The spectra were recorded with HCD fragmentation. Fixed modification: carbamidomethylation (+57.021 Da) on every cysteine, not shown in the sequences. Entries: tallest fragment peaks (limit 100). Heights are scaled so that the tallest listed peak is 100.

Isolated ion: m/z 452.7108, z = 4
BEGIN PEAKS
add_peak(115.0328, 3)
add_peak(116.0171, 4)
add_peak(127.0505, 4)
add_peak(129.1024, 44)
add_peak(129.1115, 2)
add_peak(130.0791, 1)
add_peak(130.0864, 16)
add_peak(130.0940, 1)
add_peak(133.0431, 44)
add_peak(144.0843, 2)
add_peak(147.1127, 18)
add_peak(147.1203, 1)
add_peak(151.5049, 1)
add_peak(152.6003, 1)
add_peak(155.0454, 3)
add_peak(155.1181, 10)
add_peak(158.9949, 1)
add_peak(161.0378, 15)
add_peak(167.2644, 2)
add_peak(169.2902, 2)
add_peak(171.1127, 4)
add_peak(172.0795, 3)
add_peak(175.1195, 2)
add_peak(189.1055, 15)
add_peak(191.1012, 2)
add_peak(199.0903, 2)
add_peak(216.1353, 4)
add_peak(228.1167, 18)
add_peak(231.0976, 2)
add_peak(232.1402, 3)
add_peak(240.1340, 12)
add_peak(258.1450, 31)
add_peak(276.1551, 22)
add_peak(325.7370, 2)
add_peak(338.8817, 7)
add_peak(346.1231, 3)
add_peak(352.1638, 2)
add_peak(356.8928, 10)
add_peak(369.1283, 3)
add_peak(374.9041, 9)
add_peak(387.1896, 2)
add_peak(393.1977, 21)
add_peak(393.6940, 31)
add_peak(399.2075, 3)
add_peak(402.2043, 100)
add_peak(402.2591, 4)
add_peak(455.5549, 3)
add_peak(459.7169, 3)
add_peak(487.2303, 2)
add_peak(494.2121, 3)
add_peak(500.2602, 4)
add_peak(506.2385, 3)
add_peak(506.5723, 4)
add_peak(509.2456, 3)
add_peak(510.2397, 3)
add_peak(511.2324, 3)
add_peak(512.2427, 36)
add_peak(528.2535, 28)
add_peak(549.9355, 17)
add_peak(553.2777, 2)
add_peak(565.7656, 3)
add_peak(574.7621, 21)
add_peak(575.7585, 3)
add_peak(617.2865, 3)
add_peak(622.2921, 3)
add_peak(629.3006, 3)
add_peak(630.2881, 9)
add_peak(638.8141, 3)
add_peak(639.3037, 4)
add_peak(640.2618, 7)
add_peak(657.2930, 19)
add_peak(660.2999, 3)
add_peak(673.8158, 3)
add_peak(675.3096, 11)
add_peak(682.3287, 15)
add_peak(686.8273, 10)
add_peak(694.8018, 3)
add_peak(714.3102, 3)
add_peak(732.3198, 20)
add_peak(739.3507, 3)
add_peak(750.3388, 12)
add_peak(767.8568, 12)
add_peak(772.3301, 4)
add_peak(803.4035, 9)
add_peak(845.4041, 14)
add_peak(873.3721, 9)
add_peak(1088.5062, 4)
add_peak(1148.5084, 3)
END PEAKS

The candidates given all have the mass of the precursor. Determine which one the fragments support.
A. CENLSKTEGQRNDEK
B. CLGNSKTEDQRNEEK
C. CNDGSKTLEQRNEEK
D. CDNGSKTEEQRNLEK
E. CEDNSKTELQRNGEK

The peptide is CLGNSKTEDQRNEEK (B).

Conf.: confident, 99%
Ions assigned: 147.1127 (y1), 276.1551 (y2), 803.4035 (y6), 402.2043 (y6(2+)), 459.7169 (y7(2+)), 1148.5084 (y9), 574.7621 (y9(2+)), 638.8141 (y10(2+)), 682.3287 (y11(2+)), 739.3507 (y12(2+)), 767.8568 (y13(2+)), 512.2427 (y13(3+)), 549.9355 (y14(3+)), 129.1024 (y1-H2O), 130.0864 (y1-NH3), 258.1450 (y2-H2O), 387.1896 (y3-H2O), 393.1977 (y6-H2O(2+)), 393.6940 (y6-NH3(2+)), 673.8158 (y11-NH3(2+)), 873.3721 (b8-NH3), 494.2121 (b9-H2O(2+)), 133.0431 (a1), 171.1127 (LG internal), 216.1353 (SK internal), 231.0976 (TE internal), 346.1231 (TED internal), 399.2075 (QRN internal), 528.2535 (QRNE internal)